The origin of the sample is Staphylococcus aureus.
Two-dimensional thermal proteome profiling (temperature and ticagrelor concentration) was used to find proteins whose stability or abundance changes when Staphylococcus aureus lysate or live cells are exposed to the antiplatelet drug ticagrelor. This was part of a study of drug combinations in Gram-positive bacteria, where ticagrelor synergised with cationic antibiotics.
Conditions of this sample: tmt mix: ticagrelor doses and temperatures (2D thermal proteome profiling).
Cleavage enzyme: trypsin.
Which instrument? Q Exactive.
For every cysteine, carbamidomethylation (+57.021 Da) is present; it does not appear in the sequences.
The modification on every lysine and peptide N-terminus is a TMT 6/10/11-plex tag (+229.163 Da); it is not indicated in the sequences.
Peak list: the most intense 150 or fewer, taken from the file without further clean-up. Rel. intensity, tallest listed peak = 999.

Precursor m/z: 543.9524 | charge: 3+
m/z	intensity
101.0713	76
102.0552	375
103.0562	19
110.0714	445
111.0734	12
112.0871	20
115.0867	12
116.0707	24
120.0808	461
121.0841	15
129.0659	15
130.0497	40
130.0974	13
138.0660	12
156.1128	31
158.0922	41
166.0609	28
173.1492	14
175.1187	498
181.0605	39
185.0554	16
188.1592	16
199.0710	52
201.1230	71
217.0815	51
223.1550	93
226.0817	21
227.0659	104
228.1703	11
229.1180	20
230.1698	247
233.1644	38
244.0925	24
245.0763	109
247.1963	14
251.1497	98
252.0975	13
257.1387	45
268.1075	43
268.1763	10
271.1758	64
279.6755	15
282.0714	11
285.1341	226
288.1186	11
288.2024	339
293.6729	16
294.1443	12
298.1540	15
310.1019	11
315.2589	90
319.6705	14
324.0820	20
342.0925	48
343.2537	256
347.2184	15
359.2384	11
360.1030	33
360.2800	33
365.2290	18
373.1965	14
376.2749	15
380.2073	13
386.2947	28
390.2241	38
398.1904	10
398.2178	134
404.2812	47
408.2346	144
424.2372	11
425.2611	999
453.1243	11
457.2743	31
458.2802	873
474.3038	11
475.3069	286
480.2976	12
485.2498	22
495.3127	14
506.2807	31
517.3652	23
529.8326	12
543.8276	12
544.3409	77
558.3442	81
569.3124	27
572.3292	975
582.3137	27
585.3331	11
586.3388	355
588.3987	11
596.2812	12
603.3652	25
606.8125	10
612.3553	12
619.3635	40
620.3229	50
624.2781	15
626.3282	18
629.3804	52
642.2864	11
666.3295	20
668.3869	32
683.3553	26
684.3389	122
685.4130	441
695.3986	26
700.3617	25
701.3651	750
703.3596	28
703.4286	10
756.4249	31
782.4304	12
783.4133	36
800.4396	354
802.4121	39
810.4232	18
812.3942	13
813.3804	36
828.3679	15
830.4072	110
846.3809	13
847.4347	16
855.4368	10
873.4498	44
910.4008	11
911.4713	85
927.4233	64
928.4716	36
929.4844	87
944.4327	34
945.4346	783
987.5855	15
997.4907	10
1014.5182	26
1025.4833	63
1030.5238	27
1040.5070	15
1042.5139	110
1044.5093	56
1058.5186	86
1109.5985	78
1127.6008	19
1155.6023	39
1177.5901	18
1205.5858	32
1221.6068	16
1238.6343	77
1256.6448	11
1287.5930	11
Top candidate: LDQDEDLFHIR (99%)
Calculated monoisotopic mass: 1628.8361 Da
Error: -0.5 ppm
Intensity explained: 81%
Bond coverage: 10 of 10
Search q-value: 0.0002
Protein: DNA mismatch repair protein MutL (mutL, P65491)
Taxon: Staphylococcus aureus
Neutral mass: 1628.835 Da
Interpreted peaks:
101.0713: immonium Q
102.0552: immonium E
110.0714: immonium H
111.0734: immonium H 13C
112.0871: immonium R-NH3
120.0808: immonium F
121.0841: immonium F 13C
158.0922: y1-NH3
175.1187: y1
201.1230: int. DL-CO
217.0815: int. DE-CO
223.1550: int. HI-CO
227.0659: int. DE-H2O
229.1180: int. DL
230.1698: cleaved tag
244.0925: int. DQ
245.0763: int. DE
251.1497: int. HI
257.1387: int. FH-CO
271.1758: y2-NH3
285.1341: int. FH
288.2024: y2
315.2589: a1
342.0925: int. DED-H2O
343.2537: b1
360.1030: int. DED
398.2178: int. LFH
408.2346: y3-NH3
425.2611: y3
458.2802: b2
558.3442: a3
569.3124: b3-NH3
572.3292: y4
586.3388: b3
668.3869: y5-NH3
683.3553: b4-H2O
684.3389: b4-NH3
685.4130: y5
701.3651: b4
782.4304: y6-H2O
783.4133: y6-NH3
800.4396: y6
802.4121: a5
812.3942: b5-H2O
813.3804: b5-NH3
830.4072: b5
911.4713: y7-H2O
927.4233: b6-H2O
929.4844: y7
945.4346: b6
1030.5238: a7
1040.5070: b7-H2O
1044.5093: y8
1058.5186: b7
1177.5901: a8
1205.5858: b8
1287.5930: y10